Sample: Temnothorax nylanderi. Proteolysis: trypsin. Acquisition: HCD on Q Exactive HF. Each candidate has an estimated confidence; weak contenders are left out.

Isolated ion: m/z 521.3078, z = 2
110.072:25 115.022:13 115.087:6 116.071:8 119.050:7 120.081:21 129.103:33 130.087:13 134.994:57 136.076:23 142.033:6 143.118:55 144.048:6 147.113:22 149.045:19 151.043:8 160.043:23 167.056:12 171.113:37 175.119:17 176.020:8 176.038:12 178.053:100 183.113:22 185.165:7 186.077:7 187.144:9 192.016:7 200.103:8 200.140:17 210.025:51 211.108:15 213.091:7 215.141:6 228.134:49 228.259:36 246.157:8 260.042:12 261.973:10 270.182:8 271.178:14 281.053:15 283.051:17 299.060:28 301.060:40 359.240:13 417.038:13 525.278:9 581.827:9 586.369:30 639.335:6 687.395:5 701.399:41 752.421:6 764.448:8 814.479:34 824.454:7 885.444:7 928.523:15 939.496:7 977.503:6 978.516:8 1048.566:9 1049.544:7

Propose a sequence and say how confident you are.
LNIDNIIAR
Confidence in the match: 99%

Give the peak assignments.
{"y1+": 175.119, "y2+": 246.157, "y3+": 359.240, "y5+": 586.369, "y6+": 701.399, "y7+": 814.479, "y8+": 928.523, "b2+": 228.134, "b2-NH3+": 211.108, "a2+": 200.140}

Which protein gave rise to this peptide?
Serine/threonine-protein phosphatase (LOC112463539, A0A6J1QYP2, Temnothorax curvispinosus), residues 7 to 15.

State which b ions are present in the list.
b2.

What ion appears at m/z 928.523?
The peak at m/z 928.523 comes from y8+, that is, the last 8 residues (NIDNIIAR), charge 1+.

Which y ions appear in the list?
y1, y2, y3, y5, y6, y7 and y8.